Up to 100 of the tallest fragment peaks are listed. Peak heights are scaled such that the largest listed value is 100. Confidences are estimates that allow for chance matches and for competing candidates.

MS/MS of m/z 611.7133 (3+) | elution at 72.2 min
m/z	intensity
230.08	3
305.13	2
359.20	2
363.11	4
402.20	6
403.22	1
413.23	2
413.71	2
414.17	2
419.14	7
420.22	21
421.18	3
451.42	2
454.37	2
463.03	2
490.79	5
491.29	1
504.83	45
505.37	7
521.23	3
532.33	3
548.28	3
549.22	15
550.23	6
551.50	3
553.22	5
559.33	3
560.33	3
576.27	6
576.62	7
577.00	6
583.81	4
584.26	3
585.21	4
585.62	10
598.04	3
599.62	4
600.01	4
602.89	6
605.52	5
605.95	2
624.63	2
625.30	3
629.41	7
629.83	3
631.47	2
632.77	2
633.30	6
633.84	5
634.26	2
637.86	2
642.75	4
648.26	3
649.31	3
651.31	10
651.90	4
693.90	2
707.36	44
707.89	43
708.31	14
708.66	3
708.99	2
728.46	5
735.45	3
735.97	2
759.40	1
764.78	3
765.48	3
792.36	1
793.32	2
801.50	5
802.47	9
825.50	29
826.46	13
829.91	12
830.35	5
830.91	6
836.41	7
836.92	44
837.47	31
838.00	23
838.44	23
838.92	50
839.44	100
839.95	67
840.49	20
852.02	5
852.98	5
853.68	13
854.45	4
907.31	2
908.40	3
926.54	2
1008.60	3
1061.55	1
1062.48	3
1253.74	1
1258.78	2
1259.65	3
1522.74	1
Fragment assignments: 504.83 = b(4)^2, 707.36 = y(10)^2, 825.50 = y(7), 420.22 = b(1), 826.46 = y(7) 13C, 829.91 = b(10)^2, 651.31 = b(7)^2, 419.14 = y(3), 629.41 = y(8)^2, 576.27 = b(3), 402.20 = y(3)-NH3, 728.46 = y(6), 548.28 = a(3), 1008.60 = b(4), 532.33 = y(4), 421.18 = b(1) 13C, 631.47 = y(5), 403.22 = y(3)-NH3 13C
Possible peptides:
- [TMTpro]-DGVK[TMTpro]PPVIPFR - firm, 99%
PTMs: a TMTpro tag on the N-terminus and a TMTpro tag on K4
Formula: C74[13C]14H143N17[15N]4O20
Monoisotopic mass: 1832.1169 Da
Intensity explained: 24%
Organism: Streptomyces formicae
Neutral mass: 1832.118 Da
Order not fixed by the main ion series: G2-V3, P9-F10

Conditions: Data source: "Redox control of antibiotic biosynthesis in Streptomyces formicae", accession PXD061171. The sample comes from Streptomyces formicae. Experimental condition: material: whole-cell biomass; medium: SFM agar; time: 5 days growth. Enzyme: trypsin. Mass spectrometer Orbitrap Eclipse, fragmentation CID. Fragment tolerance: 0.5 m/z.